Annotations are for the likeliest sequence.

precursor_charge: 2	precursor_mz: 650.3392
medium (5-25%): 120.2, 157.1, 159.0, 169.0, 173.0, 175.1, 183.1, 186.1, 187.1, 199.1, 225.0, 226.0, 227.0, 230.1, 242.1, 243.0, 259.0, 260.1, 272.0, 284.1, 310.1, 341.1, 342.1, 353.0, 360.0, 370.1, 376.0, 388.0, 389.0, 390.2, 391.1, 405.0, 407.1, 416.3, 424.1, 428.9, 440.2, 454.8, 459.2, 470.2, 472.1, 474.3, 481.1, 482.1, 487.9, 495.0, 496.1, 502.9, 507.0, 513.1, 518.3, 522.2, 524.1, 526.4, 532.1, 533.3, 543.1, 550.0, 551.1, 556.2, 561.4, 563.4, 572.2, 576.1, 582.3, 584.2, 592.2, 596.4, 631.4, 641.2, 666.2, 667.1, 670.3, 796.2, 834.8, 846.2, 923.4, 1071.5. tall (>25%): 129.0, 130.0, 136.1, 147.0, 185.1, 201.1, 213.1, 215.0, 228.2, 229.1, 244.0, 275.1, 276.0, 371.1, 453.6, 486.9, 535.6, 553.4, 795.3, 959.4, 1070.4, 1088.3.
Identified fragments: y1-H2O+ = 129.0 | y1+ = 147.0 | a2+ = 185.1 | b2+ = 213.1 | y2+ = 275.1 | b3-H2O+ = 376.0 | y3+ = 388.0 | b4-H3PO4+ = 424.1 | y7++ = 453.6 | b4+ = 522.2 | y5+ = 631.4
Peptide: LVT[Phospho]QFKDLQK, 0.95
Mods: phosphorylation on T3
Formula: C56H95N14O19P
Theoretical neutral mass: 1298.6636 Da
Precursor mass error: +0.2 ppm
Share of listed intensity explained: 17%
Source protein: Dynein regulatory complex protein 1 (Drc1, Q3USS3)
Location: 376-385

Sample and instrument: Sample source (organism): Mus musculus. The peptides were measured on Orbitrap Fusion Lumos. Fragment tolerance: 0.5 m/z.